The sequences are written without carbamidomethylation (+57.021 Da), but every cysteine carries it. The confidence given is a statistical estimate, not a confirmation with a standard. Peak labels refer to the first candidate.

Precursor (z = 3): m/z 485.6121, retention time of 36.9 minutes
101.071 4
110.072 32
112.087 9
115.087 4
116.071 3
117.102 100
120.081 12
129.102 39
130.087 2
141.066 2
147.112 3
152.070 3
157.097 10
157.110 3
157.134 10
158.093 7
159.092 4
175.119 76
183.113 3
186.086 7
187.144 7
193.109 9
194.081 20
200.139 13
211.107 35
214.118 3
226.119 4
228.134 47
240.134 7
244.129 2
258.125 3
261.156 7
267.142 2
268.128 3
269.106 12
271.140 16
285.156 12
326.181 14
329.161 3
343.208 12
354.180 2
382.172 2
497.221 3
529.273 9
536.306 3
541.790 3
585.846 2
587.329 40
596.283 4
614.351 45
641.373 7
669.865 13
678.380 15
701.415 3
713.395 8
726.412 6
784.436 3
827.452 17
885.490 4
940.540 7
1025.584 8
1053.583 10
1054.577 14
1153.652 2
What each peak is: 175.119: y1; 343.208: y3; 587.329: y5; 536.306: y9 2+; 585.846: y10 2+; 614.351: y11 2+; 678.380: y12 2+; 228.134: b2; 285.156: b3; 157.110: y1-H2O; 158.093: y1-NH3; 326.181: y3-NH3; 827.452: y7-NH3; 940.540: y8-NH3; 1054.577: y9-NH3; 1153.652: y10-NH3; 669.865: y12-NH3 2+; 211.107: b2-NH3; 267.142: b3-H2O; 268.128: b3-NH3; 200.139: a2; 129.102: int(GV-CO); 157.097: int(GV); 186.086: int(QG); 214.118: int(VN); 271.140: int(GVN); 101.071: Q immonium; 112.087: R-NH3 immonium; 120.081: F immonium
Leading candidate: VQGVNLTRPFPAR - almost certain, 99%
Calculated mass: 1453.8154 Da | Precursor mass error: -0.6 ppm | Backbone bonds with an ion: 7 of 12 | Observed mass: 1453.814 Da | Residues whose order the peaks leave open: N5-R8, P9-F10, P11-A12
Another precursor seems to contribute: WAALPAADR [z=2] - 258.125: b2; 329.161: b3; 529.273: y5; 713.395: y7; 784.436: y8

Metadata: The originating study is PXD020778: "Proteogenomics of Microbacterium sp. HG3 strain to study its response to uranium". The biological material was derived from Microbacterium sp. Recorded for this sample: strain: HG3. The digesting enzyme was trypsin. Instrument = Q Exactive HF.